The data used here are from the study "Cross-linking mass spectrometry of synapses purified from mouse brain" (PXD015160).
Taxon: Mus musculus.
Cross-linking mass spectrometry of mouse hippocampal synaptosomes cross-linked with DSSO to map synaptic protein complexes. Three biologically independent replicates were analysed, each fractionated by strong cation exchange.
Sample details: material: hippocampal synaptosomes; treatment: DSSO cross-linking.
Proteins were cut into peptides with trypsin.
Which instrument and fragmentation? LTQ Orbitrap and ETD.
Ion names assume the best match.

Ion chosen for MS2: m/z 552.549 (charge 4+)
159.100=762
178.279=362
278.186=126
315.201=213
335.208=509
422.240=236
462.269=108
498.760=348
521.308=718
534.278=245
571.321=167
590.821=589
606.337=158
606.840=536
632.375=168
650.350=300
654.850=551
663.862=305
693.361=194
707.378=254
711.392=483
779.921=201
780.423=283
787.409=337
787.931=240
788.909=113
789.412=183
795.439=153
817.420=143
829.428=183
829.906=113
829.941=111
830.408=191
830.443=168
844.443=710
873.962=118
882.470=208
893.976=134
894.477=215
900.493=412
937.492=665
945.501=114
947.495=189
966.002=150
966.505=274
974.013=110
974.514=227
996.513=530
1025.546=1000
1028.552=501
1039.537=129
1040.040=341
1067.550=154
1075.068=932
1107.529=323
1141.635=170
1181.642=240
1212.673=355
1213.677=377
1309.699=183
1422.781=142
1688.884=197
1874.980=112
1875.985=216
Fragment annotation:
  159.10 z1
  315.20 z2
  462.27 z3
  632.38 z5
  795.44 z6
  882.47 z7
  996.51 z8
  498.76 z8²⁺
  1067.55 z9
  534.28 z9²⁺
  590.82 z10²⁺
  654.85 z11²⁺
  711.39 z12²⁺
  779.92 z13²⁺
  844.44 z14²⁺
  893.98 z15²⁺
  937.49 z16²⁺
  966.00 z17²⁺
  1039.54 z18²⁺
  693.36 z18³⁺
  278.19 c2
  335.21 c3
  422.24 c4
  521.31 c5
  650.35 c6
  787.41 c7
  900.49 c8
  1028.55 c9
  1141.64 c10
  571.32 c10²⁺
  1212.67 c11
  606.84 c11²⁺
  663.86 c12²⁺
  707.38 c13²⁺
  788.91 c14²⁺
  817.42 c15²⁺
  873.96 c16²⁺
  947.50 c17²⁺
  1025.55 c18²⁺
  1181.64 z10+H
  1309.70 z11+H
  1422.78 z12+H
  1688.88 z14+H
  1874.98 z16+H
  780.42 z13²⁺ 13C
  789.41 c14²⁺ 13C
  894.48 z15²⁺ 13C
  966.51 z17²⁺ 13C
  1213.68 c11 13C
  1875.99 z16+H 13C
Best hit: LFGSVEHLQLANSYGLFRR (confidence 99%)
Mods: none
Calculated monoisotopic mass: 2206.1647 Da
Share of listed intensity explained: 81%
Bonds covered: 18 of 18
Observed mass: 2206.167 Da
Residues the ladder does not order: none